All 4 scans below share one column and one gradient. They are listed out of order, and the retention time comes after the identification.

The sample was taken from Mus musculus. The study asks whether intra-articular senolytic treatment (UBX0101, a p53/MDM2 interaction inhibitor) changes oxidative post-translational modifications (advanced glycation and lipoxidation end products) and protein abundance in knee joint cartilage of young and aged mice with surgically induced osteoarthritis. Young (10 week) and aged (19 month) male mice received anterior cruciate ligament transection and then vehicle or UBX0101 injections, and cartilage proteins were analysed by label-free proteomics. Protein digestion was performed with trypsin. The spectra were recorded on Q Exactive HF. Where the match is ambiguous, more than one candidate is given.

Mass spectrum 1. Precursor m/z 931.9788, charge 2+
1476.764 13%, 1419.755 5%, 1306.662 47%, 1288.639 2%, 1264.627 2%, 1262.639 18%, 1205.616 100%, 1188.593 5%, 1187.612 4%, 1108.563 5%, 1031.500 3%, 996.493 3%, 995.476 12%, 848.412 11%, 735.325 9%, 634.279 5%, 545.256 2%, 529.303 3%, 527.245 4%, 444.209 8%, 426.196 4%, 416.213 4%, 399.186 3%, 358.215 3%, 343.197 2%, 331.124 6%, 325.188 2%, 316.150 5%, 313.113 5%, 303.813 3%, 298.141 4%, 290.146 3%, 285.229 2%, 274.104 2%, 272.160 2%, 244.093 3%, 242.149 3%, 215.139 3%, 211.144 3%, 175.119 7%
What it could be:
1. LSDAGITPLFLTSQEDR | firm
Assignments: y1 (175.119); int PL (211.144); int IT (215.139); int AGI (242.149); int DAG (244.093); int GIT (272.160); int SDA (274.104); y2 (290.146); b3-H2O (298.141); b3 (316.150); int SDAG (331.124); int AGIT (343.197); int PLF (358.215); a5 (416.213); b5-H2O (426.196); b5 (444.209); y5 (634.279); y6 (735.325); y7 (848.412); y8 (995.476); y9 (1108.563); y10-H2O (1187.612); y10-NH3 (1188.593); y10 (1205.616); y11 (1306.662); y12 (1419.755); y13 (1476.764)
Eluted at 47.9 min

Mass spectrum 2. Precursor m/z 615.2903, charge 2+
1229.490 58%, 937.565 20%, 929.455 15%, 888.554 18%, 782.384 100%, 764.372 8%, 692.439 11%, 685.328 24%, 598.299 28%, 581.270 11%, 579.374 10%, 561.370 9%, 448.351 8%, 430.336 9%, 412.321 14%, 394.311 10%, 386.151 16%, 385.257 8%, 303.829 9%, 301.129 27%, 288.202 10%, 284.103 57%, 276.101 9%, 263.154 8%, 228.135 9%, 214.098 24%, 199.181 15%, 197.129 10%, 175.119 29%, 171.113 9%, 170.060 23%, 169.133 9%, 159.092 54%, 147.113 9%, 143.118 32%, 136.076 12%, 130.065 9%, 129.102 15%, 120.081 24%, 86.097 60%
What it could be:
1. WNFPSPYYR | firm
Assignments: Imm-F (120.081); Imm-Y (136.076); Imm-W (159.092); y1 (175.119); b2-NH3 (284.103); b2 (301.129); y4-NH3 (581.270); y4 (598.299); y5 (685.328); y6-H2O (764.372); y6 (782.384); y7 (929.455)
Eluted at 41.1 min

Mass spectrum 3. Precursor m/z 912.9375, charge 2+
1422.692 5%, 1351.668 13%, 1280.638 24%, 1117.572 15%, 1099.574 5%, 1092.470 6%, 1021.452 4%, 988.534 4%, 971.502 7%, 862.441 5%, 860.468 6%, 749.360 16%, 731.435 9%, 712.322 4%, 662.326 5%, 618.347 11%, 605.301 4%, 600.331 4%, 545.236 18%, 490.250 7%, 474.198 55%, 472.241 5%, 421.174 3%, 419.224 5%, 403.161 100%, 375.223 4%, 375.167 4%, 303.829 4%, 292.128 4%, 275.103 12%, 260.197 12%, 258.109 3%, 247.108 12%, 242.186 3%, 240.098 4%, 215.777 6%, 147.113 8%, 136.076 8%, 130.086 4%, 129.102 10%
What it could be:
1. [Gln->pyro-Glu]-QYQAAYEQELKDDLK | firm
Assignments: y1-H2O (129.102); y1-NH3 (130.086); Imm-Y (136.076); y1 (147.113); int EQ-H2O (240.098); y2-H2O (242.186); a2 (247.108); int EQ (258.109); y2 (260.197); b2 (275.103); int YQ (292.128); a3 (375.167); y3 (375.223); b3 (403.161); int YEQ (421.174); y4-H2O (472.241); b4 (474.198); y4 (490.250); b5 (545.236); y5-H2O (600.331); y5 (618.347); y6 (731.435); y7 (860.468); y8-NH3 (971.502); y8 (988.534); y9-H2O (1099.574); y9 (1117.572); y10 (1280.638); y11 (1351.668)
Eluted at 40.2 min

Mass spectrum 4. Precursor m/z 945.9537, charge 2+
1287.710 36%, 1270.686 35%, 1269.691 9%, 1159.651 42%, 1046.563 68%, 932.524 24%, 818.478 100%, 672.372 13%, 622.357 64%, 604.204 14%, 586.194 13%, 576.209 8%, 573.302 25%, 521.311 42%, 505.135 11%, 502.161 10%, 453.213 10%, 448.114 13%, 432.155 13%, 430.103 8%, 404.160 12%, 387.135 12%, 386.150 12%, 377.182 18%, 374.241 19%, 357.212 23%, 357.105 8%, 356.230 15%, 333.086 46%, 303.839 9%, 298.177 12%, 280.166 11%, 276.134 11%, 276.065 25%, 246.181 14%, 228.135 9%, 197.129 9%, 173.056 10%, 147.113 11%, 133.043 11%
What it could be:
1. GDC[Carbamidomethyl]DGVQINNPVTFQVK | firm
Assignments: Imm-C(cam) (133.043); y1 (147.113); b2 (173.056); int PV (197.129); int VQ (228.135); y2 (246.181); int DC[Carbamidomethyl] (276.065); int FQ (276.134); int PVT-H2O (280.166); int PVT (298.177); b3 (333.086); y3-H2O (356.230); y3-NH3 (357.212); y3 (374.241); int TFQ (377.182); b4-H2O (430.103); int C[Carbamidomethyl]DGV (432.155); b4 (448.114); b5 (505.135); y4 (521.311); int PVTFQ (573.302); a6 (576.209); b6-H2O (586.194); b6 (604.204); y5 (622.357); int PVTFQV (672.372); y7 (818.478); y8 (932.524); y9 (1046.563); y10 (1159.651); y11-H2O (1269.691); y11-NH3 (1270.686); y11 (1287.710)
Eluted at 37.4 min